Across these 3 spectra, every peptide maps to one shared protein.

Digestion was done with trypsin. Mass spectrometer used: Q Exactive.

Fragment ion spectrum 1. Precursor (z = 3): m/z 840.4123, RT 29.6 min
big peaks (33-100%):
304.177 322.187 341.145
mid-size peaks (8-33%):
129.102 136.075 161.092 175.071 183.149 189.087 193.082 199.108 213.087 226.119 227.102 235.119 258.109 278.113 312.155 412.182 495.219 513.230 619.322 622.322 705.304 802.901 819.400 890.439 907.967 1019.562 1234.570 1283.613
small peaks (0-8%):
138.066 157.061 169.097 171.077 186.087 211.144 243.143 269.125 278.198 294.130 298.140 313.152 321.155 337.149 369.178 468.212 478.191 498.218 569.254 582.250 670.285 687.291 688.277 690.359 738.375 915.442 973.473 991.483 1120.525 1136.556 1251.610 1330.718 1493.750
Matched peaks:
* 193.08 = y2 +SS
* 294.13 = y3 +T
* 705.30 = y7
* 915.44 = y9 +PL
* 322.19 = b3 +ALH
* 619.32 = b6 +PAE
* 690.36 = b7 +A
* 819.40 = b8 +E
* 890.44 = b9 +A
* 991.48 = b10 +T
* 1120.53 = b11 +E
* 1234.57 = b12 +N
* 738.38 = b14++ +KL
* 802.90 = b15++ +E
* 907.97 = b17++ +PL
* 175.07 = y2-H2O
* 687.29 = y7-H2O
* 688.28 = y7-NH3
* 304.18 = b3-H2O
* 973.47 = b10-H2O
* 161.09 = int TS-CO
* 169.10 = int PA
* 171.08 = int TS-H2O
* 183.15 = int PL-CO
* 186.09 = int NA
* 189.09 = int TS
* 199.11 = int EP-CO
* 211.14 = int PL
* 227.10 = int EP
* 235.12 = int HP
* 298.14 = int PAE
* 341.15 = int PEN
* 369.18 = int PAEA
* 412.18 = int PENA
* 498.22 = int PAEAE
* 513.23 = int PENAT
* 569.25 = int PAEAEA
* 622.32 = int PLPENA
Peptide call: ALHPAEAEATENKLEPLPENATSS (prob. 0.99)

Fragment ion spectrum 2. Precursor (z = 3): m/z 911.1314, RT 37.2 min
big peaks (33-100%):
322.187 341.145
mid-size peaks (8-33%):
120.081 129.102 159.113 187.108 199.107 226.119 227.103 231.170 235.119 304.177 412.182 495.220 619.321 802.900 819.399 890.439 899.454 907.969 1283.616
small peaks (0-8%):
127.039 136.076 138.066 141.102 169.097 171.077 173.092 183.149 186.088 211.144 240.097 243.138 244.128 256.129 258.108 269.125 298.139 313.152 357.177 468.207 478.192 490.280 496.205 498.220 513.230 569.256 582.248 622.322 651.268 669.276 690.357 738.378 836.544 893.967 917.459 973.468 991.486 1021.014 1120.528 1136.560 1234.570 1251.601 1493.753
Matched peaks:
* 231.17 = y2 +VL
* 917.46 = y9
* 322.19 = b3 +ALH
* 490.28 = b5 +PA
* 619.32 = b6 +E
* 690.36 = b7 +A
* 819.40 = b8 +E
* 890.44 = b9 +A
* 991.49 = b10 +T
* 1120.53 = b11 +E
* 1234.57 = b12 +N
* 738.38 = b14++ +KL
* 802.90 = b15++ +E
* 907.97 = b17++ +PL
* 1021.01 = b19++ +PE
* 899.45 = y9-H2O
* 304.18 = b3-H2O
* 973.47 = b10-H2O
* 141.10 = int PA-CO
* 159.11 = int SV-CO
* 169.10 = int PA
* 173.09 = int AT
* 183.15 = int PL-CO
* 186.09 = int NA
* 187.11 = int SV
* 199.11 = int EP-CO
* 211.14 = int PL
* 227.10 = int EP
* 235.12 = int HP
* 298.14 = int PAE
* 341.15 = int PEN
* 412.18 = int PENA
* 498.22 = int PAEAE
* 513.23 = int PENAT
* 569.26 = int PAEAEA
* 622.32 = int PLPENA
Peptide call: ALHPAEAEATENKLEPLPENATSSVL (prob. 0.99)

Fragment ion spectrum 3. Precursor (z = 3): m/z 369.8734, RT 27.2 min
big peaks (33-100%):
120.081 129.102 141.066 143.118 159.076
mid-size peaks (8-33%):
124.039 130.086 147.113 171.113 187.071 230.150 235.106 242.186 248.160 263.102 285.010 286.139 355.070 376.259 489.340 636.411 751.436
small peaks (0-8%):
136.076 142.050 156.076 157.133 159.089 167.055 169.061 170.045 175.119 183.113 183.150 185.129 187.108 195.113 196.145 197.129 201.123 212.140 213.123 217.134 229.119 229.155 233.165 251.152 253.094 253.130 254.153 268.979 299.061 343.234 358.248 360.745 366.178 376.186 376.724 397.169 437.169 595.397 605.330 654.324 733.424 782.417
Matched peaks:
* 147.11 = y1 +K
* 248.16 = y2 +T
* 376.26 = y3 +K
* 489.34 = y4 +L
* 636.41 = y5 +F
* 751.44 = y6 +D
* 187.07 = b2 +GE
* 129.10 = y1-H2O
* 130.09 = y1-NH3
* 230.15 = y2-H2O
* 358.25 = y3-H2O
* 733.42 = y6-H2O
* 169.06 = b2-H2O
* 159.08 = a2
* 286.14 = int GLD
* 343.23 = int LKT
* 376.19 = int LDF
* 120.08 = immonium F
Peptide call: GEGLDFLKTK (prob. 0.99)

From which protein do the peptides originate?
UDP-N-acetylglucosamine diphosphorylase (AA0117_g11974, A0A177D7D6, Alternaria alternata).

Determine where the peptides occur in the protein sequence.
ALHPAEAEATENKLEPLPENATSS (84-107), ALHPAEAEATENKLEPLPENATSSVL (84-109), GEGLDFLKTK (492-501).

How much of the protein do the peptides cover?
7% of the protein: 36 of 513 residues.